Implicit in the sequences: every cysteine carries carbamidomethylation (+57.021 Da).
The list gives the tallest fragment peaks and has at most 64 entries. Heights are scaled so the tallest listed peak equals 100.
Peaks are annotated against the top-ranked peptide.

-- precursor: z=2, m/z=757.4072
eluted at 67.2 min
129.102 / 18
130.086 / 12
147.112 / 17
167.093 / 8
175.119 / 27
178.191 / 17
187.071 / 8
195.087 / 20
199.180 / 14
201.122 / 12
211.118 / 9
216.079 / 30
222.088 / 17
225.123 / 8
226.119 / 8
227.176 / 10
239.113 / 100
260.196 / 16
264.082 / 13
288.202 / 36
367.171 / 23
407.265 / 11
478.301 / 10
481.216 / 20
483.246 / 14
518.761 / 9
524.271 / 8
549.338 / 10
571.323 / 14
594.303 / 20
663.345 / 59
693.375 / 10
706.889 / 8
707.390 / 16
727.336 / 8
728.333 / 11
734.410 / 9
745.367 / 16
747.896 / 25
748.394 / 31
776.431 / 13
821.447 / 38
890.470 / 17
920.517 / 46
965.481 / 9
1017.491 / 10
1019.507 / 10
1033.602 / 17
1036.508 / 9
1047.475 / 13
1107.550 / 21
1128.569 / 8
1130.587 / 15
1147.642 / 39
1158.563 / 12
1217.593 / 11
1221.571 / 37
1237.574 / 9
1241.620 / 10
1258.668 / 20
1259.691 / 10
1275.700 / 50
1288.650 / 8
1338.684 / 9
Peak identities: 147.112 = y1 +K, 260.196 = y2 +L, 407.265 = y3 +F, 478.301 = y4 +A, 549.338 = y5 +A, 734.410 = y7 +NA, 821.447 = y8 +S, 920.517 = y9 +V, 1033.602 = y10 +I, 1147.642 = y11 +N, 1275.700 = y12 +Q, 706.889 = y13(2+) +H, 239.113 = b2 +TH, 367.171 = b3 +Q, 481.216 = b4 +N, 594.303 = b5 +I, 693.375 = b6 +V, 965.481 = b9 +SNA, 483.246 = b9(2+), 1036.508 = b10 +A, 518.761 = b10(2+), 1107.550 = b11 +A, 129.102 = y1-H2O, 130.086 = y1-NH3, 1258.668 = y12-NH3, 211.118 = a2, 748.394 = prec-H2O(2+)
Rank 1: THQNIVSNAAAFLK, confident
PTMs: none
Molecular formula: C67H108N20O20
Explained intensity: 51%
From protein: Long-chain-fatty-acid--CoA ligase 5 (ACSL5, Q9ULC5)
Location: 274-287
Organism: Homo sapiens
Peptide ends: one end was not made by the enzyme

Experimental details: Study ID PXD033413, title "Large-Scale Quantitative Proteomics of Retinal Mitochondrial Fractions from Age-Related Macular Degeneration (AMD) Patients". Sample: Homo sapiens. The sample: material: retinal pigment epithelium, organelle-enriched fraction; clinical group: early AMD (Minnesota Grading System stage 2). For digestion, trypsin was used. The data come from Orbitrap Fusion Lumos.